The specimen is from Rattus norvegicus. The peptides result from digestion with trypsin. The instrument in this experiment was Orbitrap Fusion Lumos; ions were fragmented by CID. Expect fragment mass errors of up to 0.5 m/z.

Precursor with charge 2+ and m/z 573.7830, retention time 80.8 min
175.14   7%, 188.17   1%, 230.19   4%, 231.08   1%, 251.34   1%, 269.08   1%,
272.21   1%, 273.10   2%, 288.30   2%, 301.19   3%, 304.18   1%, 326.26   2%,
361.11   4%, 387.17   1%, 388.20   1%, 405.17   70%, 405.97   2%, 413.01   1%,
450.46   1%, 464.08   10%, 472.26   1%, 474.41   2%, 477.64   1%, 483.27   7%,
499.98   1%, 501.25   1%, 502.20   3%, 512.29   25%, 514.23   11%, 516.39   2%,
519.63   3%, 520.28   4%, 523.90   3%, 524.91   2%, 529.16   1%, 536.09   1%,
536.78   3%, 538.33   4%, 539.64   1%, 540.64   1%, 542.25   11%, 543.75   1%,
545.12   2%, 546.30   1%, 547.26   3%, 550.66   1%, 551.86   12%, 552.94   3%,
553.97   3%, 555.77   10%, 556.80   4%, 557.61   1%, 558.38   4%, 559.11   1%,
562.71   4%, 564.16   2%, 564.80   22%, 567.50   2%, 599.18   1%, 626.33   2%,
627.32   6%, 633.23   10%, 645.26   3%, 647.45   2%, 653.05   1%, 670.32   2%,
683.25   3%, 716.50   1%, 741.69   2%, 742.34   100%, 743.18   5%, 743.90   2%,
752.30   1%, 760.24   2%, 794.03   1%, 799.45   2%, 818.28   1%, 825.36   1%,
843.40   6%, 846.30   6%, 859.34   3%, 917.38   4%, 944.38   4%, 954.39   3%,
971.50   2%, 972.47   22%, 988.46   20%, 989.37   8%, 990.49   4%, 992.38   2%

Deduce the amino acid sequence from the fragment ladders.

A precursor at m/z 573.7830 with charge 2+ means a neutral mass of 1145.551 Da.

y ladder, starting at 19.018 for water plus a proton, read from the C-terminus:
y1 175.14: +156.12 = R
y3 405.17: +230.03 = perhaps D + D, or E + T, or M + V (order unknown)
y4 520.28: +115.11 = D
y5 683.25: +162.97 = Y
y6 846.30: +163.05 = Y
Remainder from the last y ion to MH+: 300.26 = A with the terminal +229.16

b ladder, read from the N-terminal end, beginning with a proton (1.007):
b1 301.19: +300.18 = A with the terminal +229.16
b2 464.08: +162.89 = Y
b3 627.32: +163.24 = Y
b4 742.34: +115.02 = D
b5 843.40: +101.06 = T
b6 972.47: +129.07 = E
Remaining mass between the last b ion and MH+ - H2O: 156.08 = R

The sequence assigned to this spectrum is [+229.1629]-AYYDTER, and its computed mass is 1145.556 Da.

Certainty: high
Fragment assignments:
ion	m/z
y(1)	175.14
y(3)	405.17
y(4)	520.28
y(5)	683.25
y(6)	846.30
b(1)	301.19
b(2)	464.08
b(3)	627.32
b(4)	742.34
b(5)	843.40
b(6)	972.47
y(4)-18	502.20
b(6)-18	954.39
parent-18^2+	564.80
y(3) isotope	405.97
b(4) isotope	743.18